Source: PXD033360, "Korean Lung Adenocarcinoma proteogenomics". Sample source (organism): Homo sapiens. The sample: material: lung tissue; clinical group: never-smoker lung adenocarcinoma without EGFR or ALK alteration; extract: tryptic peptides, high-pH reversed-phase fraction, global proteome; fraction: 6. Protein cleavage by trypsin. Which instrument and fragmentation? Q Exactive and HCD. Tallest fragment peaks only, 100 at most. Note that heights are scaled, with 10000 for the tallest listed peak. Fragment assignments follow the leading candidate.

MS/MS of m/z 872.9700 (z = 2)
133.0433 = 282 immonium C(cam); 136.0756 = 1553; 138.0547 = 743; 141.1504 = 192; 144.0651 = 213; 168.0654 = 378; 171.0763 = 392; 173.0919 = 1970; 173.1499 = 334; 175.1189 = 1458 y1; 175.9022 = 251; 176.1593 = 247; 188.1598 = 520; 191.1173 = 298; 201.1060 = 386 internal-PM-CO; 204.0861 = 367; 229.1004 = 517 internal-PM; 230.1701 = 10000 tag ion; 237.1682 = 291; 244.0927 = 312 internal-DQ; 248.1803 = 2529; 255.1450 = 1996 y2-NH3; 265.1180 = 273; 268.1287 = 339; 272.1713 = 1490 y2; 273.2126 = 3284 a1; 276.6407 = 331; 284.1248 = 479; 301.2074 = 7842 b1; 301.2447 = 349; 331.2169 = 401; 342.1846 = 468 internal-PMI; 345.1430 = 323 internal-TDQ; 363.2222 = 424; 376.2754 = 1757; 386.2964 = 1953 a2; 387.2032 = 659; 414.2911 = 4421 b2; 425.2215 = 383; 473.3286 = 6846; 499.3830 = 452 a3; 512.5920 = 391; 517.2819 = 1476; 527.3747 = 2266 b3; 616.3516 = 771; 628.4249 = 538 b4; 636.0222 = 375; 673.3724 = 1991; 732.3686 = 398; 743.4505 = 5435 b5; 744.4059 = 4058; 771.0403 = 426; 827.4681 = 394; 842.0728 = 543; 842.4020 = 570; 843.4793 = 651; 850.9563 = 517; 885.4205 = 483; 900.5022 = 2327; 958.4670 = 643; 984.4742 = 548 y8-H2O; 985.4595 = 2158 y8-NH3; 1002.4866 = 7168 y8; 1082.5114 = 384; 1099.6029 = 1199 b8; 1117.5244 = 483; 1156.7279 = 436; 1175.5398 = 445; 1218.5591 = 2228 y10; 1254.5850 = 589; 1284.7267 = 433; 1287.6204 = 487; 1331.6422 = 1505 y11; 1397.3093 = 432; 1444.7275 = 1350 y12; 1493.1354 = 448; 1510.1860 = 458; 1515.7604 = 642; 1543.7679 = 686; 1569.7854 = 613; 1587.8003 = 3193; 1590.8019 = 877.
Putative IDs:
- (tmt)-AILTDQPMIC(cam)TPR (prob. 99%)
Calculated mass: 1743.9215 Da
Error: +2.3 ppm
Share of listed intensity explained: 55%
Backbone bonds with an ion: 8 of 12
Order taken from the database: Q6-M8, I9-T11